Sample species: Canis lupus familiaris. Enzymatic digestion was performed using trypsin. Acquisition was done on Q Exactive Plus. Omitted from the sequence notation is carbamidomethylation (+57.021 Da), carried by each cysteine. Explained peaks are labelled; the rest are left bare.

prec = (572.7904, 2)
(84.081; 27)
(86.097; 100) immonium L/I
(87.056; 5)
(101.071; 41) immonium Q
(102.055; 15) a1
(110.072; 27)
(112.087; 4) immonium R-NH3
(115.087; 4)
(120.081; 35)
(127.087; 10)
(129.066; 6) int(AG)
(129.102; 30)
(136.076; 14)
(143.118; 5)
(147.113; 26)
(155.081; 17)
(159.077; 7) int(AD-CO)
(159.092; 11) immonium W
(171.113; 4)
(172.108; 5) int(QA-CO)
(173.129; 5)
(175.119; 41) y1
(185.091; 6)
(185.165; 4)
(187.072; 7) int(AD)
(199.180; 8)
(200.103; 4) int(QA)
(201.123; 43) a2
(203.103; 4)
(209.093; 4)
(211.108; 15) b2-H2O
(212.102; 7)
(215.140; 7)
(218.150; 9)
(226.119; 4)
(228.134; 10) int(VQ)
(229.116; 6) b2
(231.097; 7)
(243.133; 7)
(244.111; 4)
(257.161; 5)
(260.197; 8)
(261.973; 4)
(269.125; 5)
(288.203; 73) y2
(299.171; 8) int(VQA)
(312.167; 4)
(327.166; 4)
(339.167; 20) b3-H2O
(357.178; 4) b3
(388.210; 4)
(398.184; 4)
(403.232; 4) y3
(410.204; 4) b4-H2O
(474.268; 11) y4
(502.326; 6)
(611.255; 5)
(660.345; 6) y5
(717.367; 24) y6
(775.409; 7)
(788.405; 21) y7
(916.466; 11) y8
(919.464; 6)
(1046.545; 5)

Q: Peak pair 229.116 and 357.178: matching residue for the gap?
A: The separation is 128.062, consistent with glutamine (Q) at residue mass 128.059.

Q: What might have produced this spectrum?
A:
1. EVQAGWADIR (almost certain)

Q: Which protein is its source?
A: Matrix metalloproteinase-19 (MMP19, A0A8C0PZW6), residues 147 to 156.

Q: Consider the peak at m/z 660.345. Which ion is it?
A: The ion observed at m/z 660.345 is y5. It represents the last 5 residues (WADIR), charge 1+.

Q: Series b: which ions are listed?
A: b2 and b3.